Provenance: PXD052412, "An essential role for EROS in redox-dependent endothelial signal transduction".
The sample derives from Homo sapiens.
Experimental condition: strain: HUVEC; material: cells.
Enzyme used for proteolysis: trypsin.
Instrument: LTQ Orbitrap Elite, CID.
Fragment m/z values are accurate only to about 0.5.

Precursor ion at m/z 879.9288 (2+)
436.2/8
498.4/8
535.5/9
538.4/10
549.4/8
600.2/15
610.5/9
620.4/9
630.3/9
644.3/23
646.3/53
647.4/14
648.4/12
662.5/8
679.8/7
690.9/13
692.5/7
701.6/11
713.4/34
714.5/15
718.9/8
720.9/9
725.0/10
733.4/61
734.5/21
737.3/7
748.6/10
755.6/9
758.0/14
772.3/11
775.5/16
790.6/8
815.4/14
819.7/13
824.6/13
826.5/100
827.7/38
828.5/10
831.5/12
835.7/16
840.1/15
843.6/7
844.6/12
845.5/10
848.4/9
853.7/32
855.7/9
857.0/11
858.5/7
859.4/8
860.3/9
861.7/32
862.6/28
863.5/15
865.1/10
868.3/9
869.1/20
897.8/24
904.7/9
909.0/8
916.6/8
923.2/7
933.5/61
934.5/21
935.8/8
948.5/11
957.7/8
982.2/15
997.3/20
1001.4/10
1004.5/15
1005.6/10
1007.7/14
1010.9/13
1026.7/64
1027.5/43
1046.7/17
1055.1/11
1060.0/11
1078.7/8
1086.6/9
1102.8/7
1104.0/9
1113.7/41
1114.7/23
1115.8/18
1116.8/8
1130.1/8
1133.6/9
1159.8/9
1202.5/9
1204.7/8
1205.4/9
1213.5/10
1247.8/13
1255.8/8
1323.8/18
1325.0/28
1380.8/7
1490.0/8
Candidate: DRAEGALLAESPLGSSDA [confident, 99%]
Elemental formula: C72H119N21O30; Calculated mass: 1757.8432 Da; Share of listed intensity explained: 42%; Bond coverage: 8 of 17; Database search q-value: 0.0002; Protein's organism: Homo sapiens; Measured neutral mass: 1757.843 Da
Marked peaks: y5 436.2 | y6 549.4 | b6 600.2 | y7 646.3 | y7 M+1 647.4 | b7 713.4 | b7 M+1 714.5 | y8 733.4 | y8 M+1 734.5 | b8 826.5 | b8 M+1 827.7 | y10 933.5 | y10 M+1 934.5 | b10 1026.7 | b10 M+1 1027.5 | y11 1046.7 | b11 1113.7 | b11 M+1 1114.7 | y12 1159.8 | b13 1323.8 | b14 1380.8